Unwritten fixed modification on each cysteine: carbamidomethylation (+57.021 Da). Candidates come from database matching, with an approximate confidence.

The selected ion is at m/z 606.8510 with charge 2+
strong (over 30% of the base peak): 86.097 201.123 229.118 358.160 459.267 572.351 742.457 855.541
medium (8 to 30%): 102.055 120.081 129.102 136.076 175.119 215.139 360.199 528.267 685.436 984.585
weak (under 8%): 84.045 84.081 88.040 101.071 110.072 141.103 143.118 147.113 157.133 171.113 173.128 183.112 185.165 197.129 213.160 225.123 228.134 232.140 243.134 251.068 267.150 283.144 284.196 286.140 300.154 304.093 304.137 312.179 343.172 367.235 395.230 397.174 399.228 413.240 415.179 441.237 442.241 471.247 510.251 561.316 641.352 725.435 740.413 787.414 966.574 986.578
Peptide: DIELGLIVQGR (0.99)
Elemental formula: C53H93N15O17; Monoisotopic mass: 1211.6874 Da; Precursor mass error: +0.0 ppm; Bond coverage: 9 of 10; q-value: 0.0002
Peak assignments:
84.05	Imm-E-H2O
86.10	Imm-L/I
88.04	a1
101.07	Imm-Q
102.06	Imm-E
143.12	internal LG-CO
171.11	internal LG
175.12	y1
185.17	internal IV-CO
201.12	a2
213.16	internal IV
215.14	internal IE-CO
225.12	internal IE-H2O
228.13	internal VQ
229.12	b2
232.14	y2
243.13	internal IE
284.20	internal LGL
300.15	internal ELG
343.17	y3-NH3
358.16	b3
360.20	y3
413.24	internal IELG
442.24	y4-NH3
459.27	y4
471.25	b4
510.25	b5-H2O
528.27	b5
572.35	y5
641.35	b6
685.44	y6
725.44	y7-NH3
742.46	y7
855.54	y8
966.57	y9-H2O
984.59	y9

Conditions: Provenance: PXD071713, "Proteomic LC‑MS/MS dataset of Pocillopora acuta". The sample derives from Pocillopora acuta. Sample details: material: whole larvae (pool of 10); time: planula larva. Digestion: trypsin. Precursors were fragmented using HCD; instrument: Q Exactive HF.